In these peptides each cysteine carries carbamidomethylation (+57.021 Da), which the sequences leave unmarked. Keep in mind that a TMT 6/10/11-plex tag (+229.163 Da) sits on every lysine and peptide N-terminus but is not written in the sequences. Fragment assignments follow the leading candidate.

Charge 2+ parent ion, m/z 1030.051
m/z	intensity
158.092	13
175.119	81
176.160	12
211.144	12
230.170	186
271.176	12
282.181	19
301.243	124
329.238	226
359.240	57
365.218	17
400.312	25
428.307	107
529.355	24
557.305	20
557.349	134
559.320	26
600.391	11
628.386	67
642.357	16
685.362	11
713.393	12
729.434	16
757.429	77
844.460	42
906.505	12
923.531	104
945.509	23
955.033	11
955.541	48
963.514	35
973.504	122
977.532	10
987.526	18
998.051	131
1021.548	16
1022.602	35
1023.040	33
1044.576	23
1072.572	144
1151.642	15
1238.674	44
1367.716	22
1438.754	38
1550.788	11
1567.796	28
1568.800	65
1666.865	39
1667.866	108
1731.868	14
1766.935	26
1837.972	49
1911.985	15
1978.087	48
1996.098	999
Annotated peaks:
y1	175.12
y3	359.24
y5	559.32
y9	987.53
b1	329.24
b2	428.31
b3	557.35
b4	628.39
b5	757.43
b6	844.46
b7	973.50
b8	1072.57
y1-NH3	158.09
y2-NH3	271.18
y6-CH4SO	642.36
y7-CH4SO	713.39
y9-CH4SO	923.53
y10-CH4SO	1022.60
y11-CH4SO	1151.64
y12-CH4SO	1238.67
y13-CH4SO	1367.72
y14-CH4SO	1438.75
y15-CH4SO	1567.80
y16-CH4SO	1666.87
a1	301.24
a2	400.31
a3	529.36
a4	600.39
a5	729.43
a7	945.51
a8	1044.58
parent-CH4SO^2+	998.05
int(PLA)	282.18
tag ion	230.17
Assignment: VVEAESEVPLAM[Oxidation]AEALR
Est. probability: 99%
Mods: oxidation on M12; Molecular formula: C86[13C]4H152N21[15N]O30S; Intensity explained: 57%; Backbone bonds with an ion: 11 of 16; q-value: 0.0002; Protein: Flotillin-like protein FloA (floA, Q99TS3); Neutral mass: 2058.087 Da; Order not shown by the fragments: P9-M12, A13-E14, A15-L16

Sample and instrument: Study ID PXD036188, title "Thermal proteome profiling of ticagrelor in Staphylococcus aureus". Species sampled: Staphylococcus aureus. Digestion of the proteins employed trypsin. Acquired on Q Exactive.